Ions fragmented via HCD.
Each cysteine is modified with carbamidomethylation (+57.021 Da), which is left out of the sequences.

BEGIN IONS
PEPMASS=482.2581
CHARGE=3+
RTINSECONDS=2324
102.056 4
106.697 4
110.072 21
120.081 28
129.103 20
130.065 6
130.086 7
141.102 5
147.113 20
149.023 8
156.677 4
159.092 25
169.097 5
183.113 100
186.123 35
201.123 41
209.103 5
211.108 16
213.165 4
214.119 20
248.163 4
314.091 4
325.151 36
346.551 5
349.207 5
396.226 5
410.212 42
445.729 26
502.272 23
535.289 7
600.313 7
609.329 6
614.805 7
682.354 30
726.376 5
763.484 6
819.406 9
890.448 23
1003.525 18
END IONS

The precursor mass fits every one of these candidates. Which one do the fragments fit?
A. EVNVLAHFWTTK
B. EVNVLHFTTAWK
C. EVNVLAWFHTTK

Option: A; peptide: EVNVLAHFWTTK.

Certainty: confident
Peak assignments:
410.21,y6++
201.12,a2
325.15,b3-H2O
186.12,internal VN-CO
682.35,y5
120.08,imm. F
445.73,y7++
159.09,imm. W
890.45,y7
502.27,y8++
110.07,imm. H
214.12,internal VN
147.11,y1
129.10,y1-H2O
1003.53,y8
211.11,b2-H2O
819.41,y6
600.31,y10-NH3++
535.29,y4
130.09,y1-NH3
609.33,b6-NH3
209.10,internal AH
349.21,y3
248.16,y2
102.06,a1